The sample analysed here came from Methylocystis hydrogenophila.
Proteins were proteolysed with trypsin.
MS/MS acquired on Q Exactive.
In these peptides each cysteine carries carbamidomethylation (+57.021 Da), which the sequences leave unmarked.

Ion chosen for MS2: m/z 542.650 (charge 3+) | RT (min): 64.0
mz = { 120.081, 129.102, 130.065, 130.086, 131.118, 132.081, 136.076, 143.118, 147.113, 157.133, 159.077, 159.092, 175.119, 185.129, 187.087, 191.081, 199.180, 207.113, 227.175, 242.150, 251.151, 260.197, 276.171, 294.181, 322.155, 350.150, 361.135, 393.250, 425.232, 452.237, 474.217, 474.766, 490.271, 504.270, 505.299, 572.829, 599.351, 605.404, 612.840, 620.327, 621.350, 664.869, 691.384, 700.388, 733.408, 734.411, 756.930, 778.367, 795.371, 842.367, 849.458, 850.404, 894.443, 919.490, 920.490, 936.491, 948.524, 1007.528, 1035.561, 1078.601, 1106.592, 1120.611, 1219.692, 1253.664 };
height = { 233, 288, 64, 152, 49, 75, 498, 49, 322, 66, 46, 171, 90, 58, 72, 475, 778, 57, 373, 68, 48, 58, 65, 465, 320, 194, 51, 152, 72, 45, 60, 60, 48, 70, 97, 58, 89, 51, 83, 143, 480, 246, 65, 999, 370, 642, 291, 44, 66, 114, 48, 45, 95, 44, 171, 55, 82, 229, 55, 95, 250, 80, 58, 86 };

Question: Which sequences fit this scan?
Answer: ILASPPNRGDVIVFK
Certainty: high

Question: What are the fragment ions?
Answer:
120.08	F immonium
129.10	y1-H2O
130.09	y1-NH3
147.11	y1
157.13	int LA-CO
159.08	int AS
185.13	int LA
199.18	a2
227.18	b2
276.17	y2-H2O
294.18	y2
393.25	y3
572.83	y10(2+)
605.40	y5
612.84	y11-NH3(2+)
621.35	y11(2+)
664.87	y12(2+)
691.38	y13-H2O(2+)
700.39	y13(2+)
756.93	y14(2+)
1120.61	b11

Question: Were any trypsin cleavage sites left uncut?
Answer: 1 in total, after R8.

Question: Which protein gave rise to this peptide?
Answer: Signal peptidase I (lepB, A0A3G8MBE4, Methylocystis rosea), residues 77 to 91.

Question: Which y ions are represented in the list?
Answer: y1, y2, y3, y5, y10, y11, y12, y13 and y14.

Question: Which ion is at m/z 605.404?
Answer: The m/z 605.404 peak is y5, meaning the last 5 residues (VIVFK), charge 1+.